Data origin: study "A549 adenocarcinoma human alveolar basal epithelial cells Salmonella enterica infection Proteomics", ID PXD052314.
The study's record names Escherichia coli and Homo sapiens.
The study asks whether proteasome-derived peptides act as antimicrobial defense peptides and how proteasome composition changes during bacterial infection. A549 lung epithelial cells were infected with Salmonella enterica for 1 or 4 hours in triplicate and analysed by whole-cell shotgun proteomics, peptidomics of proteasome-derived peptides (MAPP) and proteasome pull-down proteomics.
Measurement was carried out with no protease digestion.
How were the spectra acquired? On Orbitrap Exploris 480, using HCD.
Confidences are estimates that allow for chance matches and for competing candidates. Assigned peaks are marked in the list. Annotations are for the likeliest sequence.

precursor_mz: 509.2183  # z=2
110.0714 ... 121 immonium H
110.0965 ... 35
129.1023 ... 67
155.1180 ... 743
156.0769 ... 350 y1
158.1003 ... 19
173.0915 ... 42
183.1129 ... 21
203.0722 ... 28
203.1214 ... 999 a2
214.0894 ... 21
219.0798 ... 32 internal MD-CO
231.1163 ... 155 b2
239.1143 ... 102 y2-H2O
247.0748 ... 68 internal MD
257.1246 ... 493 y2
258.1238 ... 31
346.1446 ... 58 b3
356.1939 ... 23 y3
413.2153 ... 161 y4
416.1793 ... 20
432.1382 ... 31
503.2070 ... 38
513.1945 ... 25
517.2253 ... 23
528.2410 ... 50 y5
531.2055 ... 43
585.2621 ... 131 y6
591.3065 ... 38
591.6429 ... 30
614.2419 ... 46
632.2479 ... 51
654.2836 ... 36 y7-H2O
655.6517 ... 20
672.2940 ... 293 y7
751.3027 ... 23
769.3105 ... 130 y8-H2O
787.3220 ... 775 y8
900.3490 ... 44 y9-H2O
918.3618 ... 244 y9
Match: VMDSGDGVTH [confident, 99%]
Molecular formula: C40H64N12O17S; Calculated monoisotopic mass: 1016.4233 Da; Observed mass: 1016.422 Da